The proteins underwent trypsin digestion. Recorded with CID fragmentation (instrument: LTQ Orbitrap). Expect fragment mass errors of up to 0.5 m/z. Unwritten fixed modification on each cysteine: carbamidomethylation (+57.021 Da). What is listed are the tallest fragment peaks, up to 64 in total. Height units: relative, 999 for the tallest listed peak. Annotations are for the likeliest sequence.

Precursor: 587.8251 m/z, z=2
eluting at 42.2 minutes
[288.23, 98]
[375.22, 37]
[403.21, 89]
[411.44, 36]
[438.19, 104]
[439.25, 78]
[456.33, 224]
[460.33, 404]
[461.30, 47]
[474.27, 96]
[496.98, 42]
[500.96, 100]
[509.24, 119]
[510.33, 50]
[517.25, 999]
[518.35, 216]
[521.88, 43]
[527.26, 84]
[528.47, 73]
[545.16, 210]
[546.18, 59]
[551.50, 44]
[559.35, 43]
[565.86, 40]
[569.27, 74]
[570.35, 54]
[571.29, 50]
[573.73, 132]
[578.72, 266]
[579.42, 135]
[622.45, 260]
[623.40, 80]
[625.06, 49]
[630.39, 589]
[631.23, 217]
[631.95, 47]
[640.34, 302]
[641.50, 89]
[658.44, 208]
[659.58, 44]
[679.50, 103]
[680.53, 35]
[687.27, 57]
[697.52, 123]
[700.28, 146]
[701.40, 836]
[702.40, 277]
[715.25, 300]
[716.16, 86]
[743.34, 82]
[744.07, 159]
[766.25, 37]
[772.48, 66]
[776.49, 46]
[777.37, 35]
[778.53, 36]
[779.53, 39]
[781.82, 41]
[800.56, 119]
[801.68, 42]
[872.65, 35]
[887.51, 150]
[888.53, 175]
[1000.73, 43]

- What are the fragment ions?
  288.23 [y(2) or b(3)], 375.22 [b(4)], 403.21 [y(3)], 456.33 [b(5)-H2O], 460.33 [y(4)], 461.30 [y(4) iso1], 474.27 [b(5)], 500.96 [y(10)^2+], 517.25 [y(5)], 518.35 [y(5) iso1], 527.26 [b(6)-H2O], 578.72 [precursor-H2O^2+], 630.39 [y(6)], 631.23 [y(6) iso1], 640.34 [b(7)-H2O], 641.50 [b(7)-H2O iso1], 658.44 [b(7)], 659.58 [b(7) iso1], 701.40 [y(7)], 702.40 [y(7) iso1], 772.48 [b(9)], 800.56 [y(8)], 801.68 [y(8) iso1], 887.51 [y(9) or b(10)]

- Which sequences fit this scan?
  SSLSVAIGGDLR
Reliability: secure

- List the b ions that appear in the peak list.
  b4, b5, b7 and b9.